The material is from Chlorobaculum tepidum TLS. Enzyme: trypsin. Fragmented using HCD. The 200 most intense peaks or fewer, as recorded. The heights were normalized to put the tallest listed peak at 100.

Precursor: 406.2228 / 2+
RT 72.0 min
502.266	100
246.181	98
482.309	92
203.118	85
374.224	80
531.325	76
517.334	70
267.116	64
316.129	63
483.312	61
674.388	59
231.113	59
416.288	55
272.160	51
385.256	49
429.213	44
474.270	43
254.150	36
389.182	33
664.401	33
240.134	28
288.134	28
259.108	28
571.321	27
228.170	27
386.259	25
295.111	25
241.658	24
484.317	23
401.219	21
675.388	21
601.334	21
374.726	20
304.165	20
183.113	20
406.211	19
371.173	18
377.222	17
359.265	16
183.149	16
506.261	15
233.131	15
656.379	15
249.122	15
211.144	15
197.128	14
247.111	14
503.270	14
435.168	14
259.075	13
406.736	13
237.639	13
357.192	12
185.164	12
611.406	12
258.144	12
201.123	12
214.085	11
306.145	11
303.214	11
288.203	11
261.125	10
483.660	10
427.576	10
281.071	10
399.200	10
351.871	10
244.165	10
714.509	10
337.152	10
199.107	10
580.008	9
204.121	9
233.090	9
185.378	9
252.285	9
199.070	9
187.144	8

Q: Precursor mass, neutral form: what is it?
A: The expression (m/z − 1.00728) × 2 evaluates to 810.431 Da.

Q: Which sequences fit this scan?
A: {"M(ox)FTGIVK": "very high, 99%"}

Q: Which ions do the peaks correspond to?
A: 228.170 [y2-H2O], 231.113 [b2-CH4SO], 246.181 [y2], 267.116 [a2], 295.111 [b2], 359.265 [y3], 374.224 [precursor-CH4SO^2+], 374.726 [precursor-CH4SO^2+ M+1], 389.182 [b4-CH4SO], 416.288 [y4], 435.168 [b4-H2O], 502.266 [b5-CH4SO], 503.270 [b5-CH4SO M+1], 517.334 [y5], 601.334 [b6-CH4SO], 664.401 [y6]

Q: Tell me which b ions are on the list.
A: b2.

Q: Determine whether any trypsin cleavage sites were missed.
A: No missed sites.